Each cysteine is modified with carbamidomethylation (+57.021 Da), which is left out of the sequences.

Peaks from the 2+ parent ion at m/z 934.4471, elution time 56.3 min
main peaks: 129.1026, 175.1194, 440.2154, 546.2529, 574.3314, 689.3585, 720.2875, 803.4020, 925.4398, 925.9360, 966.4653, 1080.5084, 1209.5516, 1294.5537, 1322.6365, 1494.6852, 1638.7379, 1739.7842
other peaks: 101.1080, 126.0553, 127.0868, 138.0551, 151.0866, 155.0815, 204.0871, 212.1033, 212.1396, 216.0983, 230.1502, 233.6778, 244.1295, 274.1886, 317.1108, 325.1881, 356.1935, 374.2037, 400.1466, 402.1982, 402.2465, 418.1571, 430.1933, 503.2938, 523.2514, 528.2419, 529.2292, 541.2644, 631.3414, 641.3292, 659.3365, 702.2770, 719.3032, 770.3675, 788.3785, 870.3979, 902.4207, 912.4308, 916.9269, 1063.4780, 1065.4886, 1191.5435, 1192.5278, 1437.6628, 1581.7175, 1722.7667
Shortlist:
  KTGSGDIENYNDATQVR (prob. 99%)
Precursor error: +4.7 ppm
Matched intensity: 77%
Bonds covered: 16 of 16
Precursor neutral mass: 1866.880 Da
Assigned peaks:
m/z 1209.5516: y_10
m/z 574.3314: y_5
m/z 925.9360: p-17(2+)
m/z 1080.5084: y_9
m/z 1322.6365: y_11
m/z 546.2529: b_6
m/z 803.4020: y_7
m/z 966.4653: y_8
m/z 1638.7379: y_15
m/z 925.4398: p-18(2+)
m/z 175.1194: y_1
m/z 1739.7842: y_16
m/z 1494.6852: y_13
m/z 1294.5537: b_12
m/z 689.3585: y_6
m/z 659.3365: b_7
m/z 503.2938: y_4
m/z 788.3785: b_8
m/z 1581.7175: y_14
m/z 1437.6628: y_12
m/z 402.2465: y_3
m/z 631.3414: a_7
m/z 274.1886: y_2
m/z 230.1502: b_2
m/z 528.2419: b_6-18
m/z 1192.5278: y_10-17
m/z 870.3979: y_16(2+)
m/z 902.4207: b_9
m/z 101.1080: a_1
m/z 1065.4886: b_10
m/z 1063.4780: y_9-17
m/z 212.1396: b_2-18
m/z 1191.5435: y_10-18
m/z 641.3292: b_7-18
m/z 317.1108: int. GSGD
m/z 356.1935: b_4-18
m/z 1722.7667: y_16-17
m/z 770.3675: b_8-18
m/z 374.2037: b_4
m/z 529.2292: b_6-17

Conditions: The sample analysed here came from Homo sapiens. The sample: material: stimulated saliva; extract: LysC and trypsin digest; method: nano-LC C18 reversed phase, Q Exactive HF, top12 DDA HCD. Method used for fragmentation: HCD.